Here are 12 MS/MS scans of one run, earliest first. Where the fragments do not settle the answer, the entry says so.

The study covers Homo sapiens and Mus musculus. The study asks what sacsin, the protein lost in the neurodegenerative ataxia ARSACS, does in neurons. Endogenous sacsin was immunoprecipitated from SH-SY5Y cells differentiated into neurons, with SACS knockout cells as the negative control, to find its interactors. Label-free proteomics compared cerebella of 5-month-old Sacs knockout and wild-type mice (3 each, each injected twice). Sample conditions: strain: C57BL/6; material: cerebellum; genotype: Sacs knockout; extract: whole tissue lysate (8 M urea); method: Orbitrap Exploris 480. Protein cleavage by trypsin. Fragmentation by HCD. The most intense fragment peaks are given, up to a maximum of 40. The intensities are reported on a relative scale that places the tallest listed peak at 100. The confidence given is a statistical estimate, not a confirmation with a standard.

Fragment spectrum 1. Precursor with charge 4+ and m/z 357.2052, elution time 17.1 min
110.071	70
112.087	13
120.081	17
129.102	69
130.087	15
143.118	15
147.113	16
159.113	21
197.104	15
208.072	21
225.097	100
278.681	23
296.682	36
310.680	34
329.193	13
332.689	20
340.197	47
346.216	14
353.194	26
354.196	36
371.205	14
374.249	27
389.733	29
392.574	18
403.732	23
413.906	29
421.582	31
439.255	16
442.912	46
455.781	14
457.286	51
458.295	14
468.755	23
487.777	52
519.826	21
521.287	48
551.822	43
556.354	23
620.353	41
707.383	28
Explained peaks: 110.07 (Imm-H), 129.10 (y1-H2O+), 487.78 (y9++), 457.29 (y4-CH4SO+), 521.29 (y4+), 442.91 (y12+++), 551.82 (y10++), 620.35 (y5+), 310.68 (y5++), 413.91 (y11+++), 374.25 (y3+), 353.19 (internal SHK), 278.68 (y5-CH4SO++), 403.73 (b8++), 556.35 (y5-CH4SO+), 519.83 (y10-CH4SO++), 159.11 (a2+), 147.11 (y1+), 439.26 (y8++), 130.09 (y1-NH3+), 455.78 (y9-CH4SO++), 112.09 (Imm-R-NH3)
Ranking:
* VSHKPSGLVM(ox)ARK, probability 0.99

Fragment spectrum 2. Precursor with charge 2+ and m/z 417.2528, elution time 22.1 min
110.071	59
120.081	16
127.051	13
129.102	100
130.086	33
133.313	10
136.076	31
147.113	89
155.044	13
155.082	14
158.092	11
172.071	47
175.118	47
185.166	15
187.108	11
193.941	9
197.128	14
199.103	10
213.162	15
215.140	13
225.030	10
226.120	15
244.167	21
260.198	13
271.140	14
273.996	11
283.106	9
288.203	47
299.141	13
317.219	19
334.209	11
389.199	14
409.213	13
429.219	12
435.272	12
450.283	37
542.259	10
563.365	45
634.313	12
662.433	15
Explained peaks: 129.10 (y1-H2O+), 147.11 (y1+), 172.07 (b2+), 563.37 (y4+), 130.09 (y1-NH3+), 120.08 (Imm-F), 662.43 (y5+), 271.14 (b3+), 260.20 (y2+), 155.04 (b2-NH3+)
Ranking:
* NGVRFLK, probability 0.80
* none of these, probability 0.20

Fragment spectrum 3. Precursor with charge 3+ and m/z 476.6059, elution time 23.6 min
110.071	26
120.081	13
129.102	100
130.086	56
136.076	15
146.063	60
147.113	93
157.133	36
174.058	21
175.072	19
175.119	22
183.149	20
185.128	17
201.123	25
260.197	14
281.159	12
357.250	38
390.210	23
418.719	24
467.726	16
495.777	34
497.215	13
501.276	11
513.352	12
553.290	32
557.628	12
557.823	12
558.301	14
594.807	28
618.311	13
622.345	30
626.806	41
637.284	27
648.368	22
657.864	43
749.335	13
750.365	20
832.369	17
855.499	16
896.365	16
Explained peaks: 129.10 (y1-H2O+), 147.11 (y1+), 130.09 (y1-NH3+), 657.86 (y11++), 157.13 (a2+), 622.35 (y10++), 185.13 (b2+), 558.30 (b5+), 557.82 (y9++), 501.28 (y8++)
Ranking:
* LAEIMNRKEPVK, probability 0.99

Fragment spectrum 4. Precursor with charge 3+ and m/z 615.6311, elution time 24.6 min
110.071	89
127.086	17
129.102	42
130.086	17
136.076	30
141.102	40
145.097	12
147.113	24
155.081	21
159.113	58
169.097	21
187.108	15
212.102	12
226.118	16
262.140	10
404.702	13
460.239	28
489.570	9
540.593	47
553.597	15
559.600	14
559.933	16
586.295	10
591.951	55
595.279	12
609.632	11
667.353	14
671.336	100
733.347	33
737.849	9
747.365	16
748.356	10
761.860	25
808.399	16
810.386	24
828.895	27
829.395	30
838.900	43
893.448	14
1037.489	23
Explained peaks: 671.34 (y6+), 110.07 (Imm-H), 591.95 (y18+++), 540.59 (y16+++), 838.90 (y17++), 129.10 (y1-H2O+), 141.10 (a2+), 733.35 (y14++), 460.24 (y4+), 761.86 (y15++), 147.11 (y1+), 810.39 (y16++), 1037.49 (b12+), 155.08 (internal PG), 169.10 (b2+), 127.09 (internal PG-CO), 130.09 (y1-NH3+), 226.12 (b3+), 808.40 (y7+), 559.93 (y17+++ 13C), 559.60 (y17+++), 404.70 (y7++), 212.10 (internal PN), 609.63 (parent-H2O+++), 262.14 (y2+)
Ranking:
* APGPGPEGSSSLHPNPTDK, probability 0.99

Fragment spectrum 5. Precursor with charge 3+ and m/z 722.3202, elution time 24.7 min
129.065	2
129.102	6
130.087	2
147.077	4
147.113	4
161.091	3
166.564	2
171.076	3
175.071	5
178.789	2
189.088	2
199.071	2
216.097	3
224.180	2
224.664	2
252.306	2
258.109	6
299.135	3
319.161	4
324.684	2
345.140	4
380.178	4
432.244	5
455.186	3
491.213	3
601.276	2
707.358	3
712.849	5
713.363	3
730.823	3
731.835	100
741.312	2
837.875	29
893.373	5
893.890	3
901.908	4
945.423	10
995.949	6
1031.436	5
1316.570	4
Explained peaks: 731.84 (y13++), 837.88 (y15++), 945.42 (y17++), 129.10 (y1-H2O+), 995.95 (y18++), 258.11 (b3-H2O+), 432.24 (y4+), 175.07 (b2+), 147.08 (a2+), 147.11 (y1+), 345.14 (b4-H2O+), 901.91 (y16++), 319.16 (y3+), 216.10 (internal SQ), 171.08 (internal ST-H2O), 161.09 (internal ST-CO), 491.21 (b5+), 189.09 (internal ST), 130.09 (y1-NH3+)
Ranking:
* SSTSQPDPRTETSEDDLGDK, probability 0.90

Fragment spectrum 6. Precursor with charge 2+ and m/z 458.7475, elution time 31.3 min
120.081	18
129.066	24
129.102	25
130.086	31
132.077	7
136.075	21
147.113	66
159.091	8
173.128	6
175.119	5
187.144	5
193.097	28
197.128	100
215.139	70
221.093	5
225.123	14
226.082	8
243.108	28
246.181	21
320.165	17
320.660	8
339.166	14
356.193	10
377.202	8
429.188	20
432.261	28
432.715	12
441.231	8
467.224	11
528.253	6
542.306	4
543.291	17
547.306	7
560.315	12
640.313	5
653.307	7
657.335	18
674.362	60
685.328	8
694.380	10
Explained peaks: 215.14 (a2+), 147.11 (y1+), 674.36 (y5+), 130.09 (y1-NH3+), 432.26 (y3+), 243.11 (internal NQ), 129.10 (y1-H2O+), 246.18 (y2+), 429.19 (internal NQW), 657.34 (y5-NH3+), 543.29 (y4-NH3+), 225.12 (b2-H2O+), 339.17 (b3-H2O+), 560.32 (y4+), 467.22 (b4-H2O+), 356.19 (internal INQ), 159.09 (Imm-W), 653.31 (b5-H2O+), 528.25 (internal NQWV), 542.31 (y4-H2O+)
Ranking:
* EINQWVK, probability 0.99

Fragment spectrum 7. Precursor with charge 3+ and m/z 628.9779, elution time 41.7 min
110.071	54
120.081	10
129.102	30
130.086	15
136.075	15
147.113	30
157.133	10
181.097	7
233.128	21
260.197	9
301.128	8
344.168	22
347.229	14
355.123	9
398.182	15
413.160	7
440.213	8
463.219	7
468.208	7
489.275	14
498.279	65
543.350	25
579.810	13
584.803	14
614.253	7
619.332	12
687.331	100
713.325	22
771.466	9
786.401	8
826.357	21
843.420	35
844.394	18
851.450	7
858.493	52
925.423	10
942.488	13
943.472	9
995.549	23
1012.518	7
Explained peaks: 687.33 (y6+), 843.42 (y8+), 129.10 (y1-H2O+), 147.11 (y1+), 344.17 (y6++), 826.36 (b8-H2O+), 130.09 (y1-NH3+), 942.49 (y9+), 925.42 (b9-H2O+), 355.12 (b3-H2O+), 786.40 (y7+), 468.21 (b4-H2O+)
Ranking:
* EQDLEGATVVGVPGEEQK, probability 0.90

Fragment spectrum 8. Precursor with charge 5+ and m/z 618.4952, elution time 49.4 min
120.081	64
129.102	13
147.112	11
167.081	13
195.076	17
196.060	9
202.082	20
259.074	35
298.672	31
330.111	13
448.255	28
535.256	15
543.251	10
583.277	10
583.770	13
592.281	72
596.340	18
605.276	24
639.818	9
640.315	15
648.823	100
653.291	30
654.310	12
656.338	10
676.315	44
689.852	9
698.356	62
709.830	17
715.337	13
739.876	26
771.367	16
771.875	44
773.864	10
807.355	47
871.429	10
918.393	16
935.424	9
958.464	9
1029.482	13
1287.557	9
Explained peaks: 648.82 (y10++), 592.28 (y9++), 698.36 (y11++), 771.88 (y12++), 259.07 (b2-H2O+), 298.67 (y4++), 653.29 (b12++), 739.88 (y12-CH4SO++), 596.34 (y4+), 709.83 (b13++), 640.32 (y10-NH3++), 535.26 (y8++), 583.77 (y9-NH3++), 330.11 (b3-H2O+), 583.28 (y9-H2O++), 773.86 (b14++), 639.82 (y10-H2O++), 1287.56 (b12-H2O+), 689.85 (y11-NH3++)
Ranking:
* EM(ox)ASGVNTRIDDLQM(ox)VLNQTEDHRQR, probability 0.90

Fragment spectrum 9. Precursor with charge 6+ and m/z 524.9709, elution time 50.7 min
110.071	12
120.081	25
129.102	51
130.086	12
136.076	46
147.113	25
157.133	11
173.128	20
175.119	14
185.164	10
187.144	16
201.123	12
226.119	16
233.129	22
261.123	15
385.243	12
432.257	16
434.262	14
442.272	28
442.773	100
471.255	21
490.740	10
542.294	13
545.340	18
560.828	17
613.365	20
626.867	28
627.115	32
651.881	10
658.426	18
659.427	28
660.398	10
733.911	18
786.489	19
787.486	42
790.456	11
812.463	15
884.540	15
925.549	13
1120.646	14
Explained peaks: 129.10 (y1-H2O+), 147.11 (y1+), 471.26 (b5+), 613.37 (y6+), 733.91 (y15++), 560.83 (y12++), 226.12 (internal PAG), 1120.65 (y12+), 542.29 (b6+), 130.09 (y1-NH3+), 790.46 (y16++), 157.13 (a2+), 660.40 (y14++), 651.88 (y14-NH3++)
Ranking:
* LATNAAVTVLRVDQIIM(ox)AKPAGGPKPPSGKK, probability 0.90
Probable co-eluting peptide: YPQLLSGIR [z=2] - 175.12 (y1+), 261.12 (b2+), 432.26 (y4+), 545.34 (y5+), 658.43 (y6+), 786.49 (y7+)

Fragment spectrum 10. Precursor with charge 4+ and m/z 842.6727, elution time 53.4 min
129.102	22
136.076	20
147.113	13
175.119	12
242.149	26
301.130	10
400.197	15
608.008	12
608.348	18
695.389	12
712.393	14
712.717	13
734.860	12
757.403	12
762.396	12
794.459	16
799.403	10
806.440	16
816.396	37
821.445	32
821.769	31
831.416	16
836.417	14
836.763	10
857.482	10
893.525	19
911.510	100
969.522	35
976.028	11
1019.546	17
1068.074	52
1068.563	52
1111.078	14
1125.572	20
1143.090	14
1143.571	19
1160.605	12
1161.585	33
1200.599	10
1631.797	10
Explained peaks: 911.51 (y15++), 1068.07 (y18++), 242.15 (b2+), 136.08 (Imm-Y), 1125.57 (y19++), 1019.55 (y17++), 806.44 (y13++), 400.20 (y3-NH3+), 712.39 (y18+++), 608.01 (y15+++), 175.12 (y1+), 976.03 (y16++), 836.76 (y21+++)
Ranking:
* LQETLSSTEEDPSEPLVQNYRVPQPLNQR, probability 0.90

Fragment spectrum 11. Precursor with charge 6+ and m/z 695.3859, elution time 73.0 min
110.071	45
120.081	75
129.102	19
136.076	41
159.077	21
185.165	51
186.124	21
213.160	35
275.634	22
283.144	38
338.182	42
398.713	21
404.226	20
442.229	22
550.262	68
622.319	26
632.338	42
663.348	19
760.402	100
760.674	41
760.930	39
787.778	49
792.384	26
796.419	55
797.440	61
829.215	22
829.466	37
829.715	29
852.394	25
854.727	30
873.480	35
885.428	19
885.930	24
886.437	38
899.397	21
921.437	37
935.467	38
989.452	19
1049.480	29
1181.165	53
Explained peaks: 120.08 (Imm-F), 1181.17 (y22++), 787.78 (y22+++), 110.07 (Imm-H), 338.18 (internal VHT), 622.32 (b6-H2O+), 852.39 (y8+), 442.23 (b4+), 129.10 (y1-H2O+), 989.45 (y9+)
Ranking:
* QVDVPTLTGAFGILASHVPTLQVLRPGLVVVHTEDGTTTK, probability 0.60
* none of these, probability 0.40

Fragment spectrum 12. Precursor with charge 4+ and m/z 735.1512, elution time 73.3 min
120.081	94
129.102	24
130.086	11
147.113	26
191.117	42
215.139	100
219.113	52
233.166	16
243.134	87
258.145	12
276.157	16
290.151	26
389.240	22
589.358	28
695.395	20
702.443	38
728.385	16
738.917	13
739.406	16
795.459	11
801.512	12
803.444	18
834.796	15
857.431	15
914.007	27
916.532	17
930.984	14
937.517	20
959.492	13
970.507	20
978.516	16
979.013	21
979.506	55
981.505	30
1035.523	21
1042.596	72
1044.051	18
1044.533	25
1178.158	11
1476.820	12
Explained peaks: 120.08 (Imm-F), 1042.60 (y18++), 219.11 (b2+), 191.12 (a2+), 147.11 (y1+), 290.15 (b3+), 129.10 (y1-H2O+), 695.40 (y18+++), 937.52 (y16++), 739.41 (b20+++), 738.92 (y13++), 1476.82 (y13+), 130.09 (y1-NH3+), 795.46 (y14++)
Ranking:
* FAAFFGNVPIFHIPGRTFPVDILFSK, probability 0.90